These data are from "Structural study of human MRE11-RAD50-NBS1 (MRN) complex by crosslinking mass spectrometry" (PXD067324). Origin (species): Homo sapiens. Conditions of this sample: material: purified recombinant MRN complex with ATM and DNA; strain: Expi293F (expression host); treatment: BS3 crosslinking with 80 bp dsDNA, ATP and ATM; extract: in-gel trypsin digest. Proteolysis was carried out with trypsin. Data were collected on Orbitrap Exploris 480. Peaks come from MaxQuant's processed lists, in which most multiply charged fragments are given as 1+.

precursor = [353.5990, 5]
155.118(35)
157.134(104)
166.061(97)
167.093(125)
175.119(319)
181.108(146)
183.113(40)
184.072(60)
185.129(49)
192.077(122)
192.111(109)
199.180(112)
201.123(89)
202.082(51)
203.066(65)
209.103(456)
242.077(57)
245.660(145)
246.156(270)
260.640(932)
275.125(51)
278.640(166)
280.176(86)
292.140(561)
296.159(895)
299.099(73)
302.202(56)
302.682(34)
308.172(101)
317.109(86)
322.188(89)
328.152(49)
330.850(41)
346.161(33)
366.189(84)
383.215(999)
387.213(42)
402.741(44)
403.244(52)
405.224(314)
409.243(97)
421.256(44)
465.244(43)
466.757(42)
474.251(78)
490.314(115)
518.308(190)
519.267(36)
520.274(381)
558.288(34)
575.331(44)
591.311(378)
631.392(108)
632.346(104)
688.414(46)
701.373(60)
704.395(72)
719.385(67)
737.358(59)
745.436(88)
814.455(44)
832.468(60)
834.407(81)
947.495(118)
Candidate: LPH(+57.02)IIGGSDLIAHHAR (prob. 0.55); alternatively (+57.02)-LPHIIGGSDLIAHHAR (prob. 0.15); alternatively other (prob. 0.30)
These differ only in where the modification sits.
Precursor neutral mass: 1762.959 Da
Annotation, taking the likeliest candidate:
155.118(35) [unknown]
157.134(104) [int(IA-CO)]
166.061(97) [unknown]
167.093(125) [unknown]
175.119(319) [y1]
181.108(146) [int(AH-CO)]
183.113(40) [unknown]
184.072(60) [int(GGS-H2O)]
185.129(49) [int(IA)]
192.077(122) [unknown]
192.111(109) [y3++]
199.180(112) [unknown]
201.123(89) [unknown]
202.082(51) [int(GGS)]
203.066(65) [int(SD)]
209.103(456) [int(AH)]
242.077(57) [unknown]
245.660(145) [unknown]
246.156(270) [y2]
260.640(932) [y4++]
275.125(51) [int(HH)]
278.640(166) [unknown]
280.176(86) [int(H(+57.02)I-CO)]
292.140(561) [int(PH(+57.02))]
296.159(895) [y5++]
299.099(73) [unknown]
302.202(56) [unknown]
302.682(34) [unknown]
308.172(101) [int(H(+57.02)I)]
317.109(86) [int(GGSD)]
322.188(89) [int(IAH)]
328.152(49) [unknown]
330.850(41) [unknown]
346.161(33) [int(AHH)]
366.189(84) [y3-NH3]
383.215(999) [y3]
387.213(42) [b3-H2O]
402.741(44) [unknown]
403.244(52) [unknown]
405.224(314) [b3]
409.243(97) [y7++]
421.256(44) [int(H(+57.02)II)]
465.244(43) [b9-H2O++]
466.757(42) [y8++]
474.251(78) [b9++]
490.314(115) [a4]
518.308(190) [b4]
519.267(36) [unknown]
520.274(381) [y4]
558.288(34) [y11-H2O++]
575.331(44) [int(PH(+57.02)IIG)]
591.311(378) [y5]
631.392(108) [b5]
632.346(104) [unknown]
688.414(46) [b6]
701.373(60) [unknown]
704.395(72) [y6]
719.385(67) [unknown]
737.358(59) [unknown]
745.436(88) [b7]
814.455(44) [b8-H2O]
832.468(60) [b8]
834.407(81) [unknown]
947.495(118) [b9]